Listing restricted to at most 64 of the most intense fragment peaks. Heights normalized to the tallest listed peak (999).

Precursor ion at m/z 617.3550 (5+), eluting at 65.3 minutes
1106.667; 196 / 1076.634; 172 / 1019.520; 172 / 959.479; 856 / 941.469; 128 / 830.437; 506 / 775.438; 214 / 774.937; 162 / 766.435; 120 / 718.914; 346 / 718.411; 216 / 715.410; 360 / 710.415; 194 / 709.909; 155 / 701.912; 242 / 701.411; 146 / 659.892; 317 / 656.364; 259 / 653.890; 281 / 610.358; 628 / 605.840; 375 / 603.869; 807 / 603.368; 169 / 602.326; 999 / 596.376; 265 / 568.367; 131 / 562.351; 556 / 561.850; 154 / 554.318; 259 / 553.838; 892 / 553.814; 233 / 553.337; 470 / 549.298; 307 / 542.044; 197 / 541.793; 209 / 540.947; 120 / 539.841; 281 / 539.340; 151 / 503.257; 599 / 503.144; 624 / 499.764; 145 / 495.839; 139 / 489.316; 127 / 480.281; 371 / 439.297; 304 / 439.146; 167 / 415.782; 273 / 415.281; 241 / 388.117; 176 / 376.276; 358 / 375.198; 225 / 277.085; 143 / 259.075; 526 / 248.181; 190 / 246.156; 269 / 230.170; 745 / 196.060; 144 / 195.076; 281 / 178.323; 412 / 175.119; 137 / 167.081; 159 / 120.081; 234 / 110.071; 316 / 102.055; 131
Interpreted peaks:
mz,ion
376.276,y1 +K[TMT6plex]
439.297,y4²⁺ +GSK[TMT6plex]
495.839,y5²⁺ +L
596.376,y8²⁺ +GGS
653.890,y9²⁺ +N[Deamidated]
718.411,y10²⁺ +E
480.281,b5²⁺
553.814,b6²⁺ +F
610.358,b7²⁺ +L
659.892,b8²⁺ +V
710.415,b9²⁺ +T
774.937,b10²⁺ +E
701.411,b9-H2O²⁺
102.055,immonium E
120.081,immonium F
230.170,tag ion
554.318,b6²⁺ isotope
701.912,b9-H2O²⁺ isotope
718.914,y10²⁺ isotope
775.438,b10²⁺ isotope
Peptide matches:
1. [TMT6plex]-EK[TMT6plex]GADFLVTEVEN[Deamidated]GGSLGSK[TMT6plex]K[TMT6plex] 0.98
Chemical formula: C125[13C]16H232N28[15N]4O43; Calculated monoisotopic mass: 3081.7369 Da; Matched intensity: 29%; Bond coverage: 12 of 20; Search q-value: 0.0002; Neutral mass: 3081.739 Da

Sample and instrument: The sample was prepared from Mus musculus. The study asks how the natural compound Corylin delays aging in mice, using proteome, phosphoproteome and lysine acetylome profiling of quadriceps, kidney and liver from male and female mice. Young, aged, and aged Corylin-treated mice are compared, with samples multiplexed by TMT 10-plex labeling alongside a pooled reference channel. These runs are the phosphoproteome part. Tissue proteins extracted, trypsin digested, TMT 10-plex labeled and pooled; acetyl-lysine immunoaffinity enrichment, then TiO2 phosphopeptide enrichment of flow-through; 2D nanoLC-MS/MS on Dionex UltiMate 3000 with Orbitrap Fusion Lumos, MS2 quantification. Recorded for this sample: strain: C57BL/6J; material: quadriceps muscle; extract: TiO2 phosphopeptide enrichment (acetyl-lysine flow-through); sex: female; mixed groups: young, aged, aged + Corylin, pooled reference. Proteins were digested with trypsin. Measurements were performed with Orbitrap Fusion Lumos as the instrument.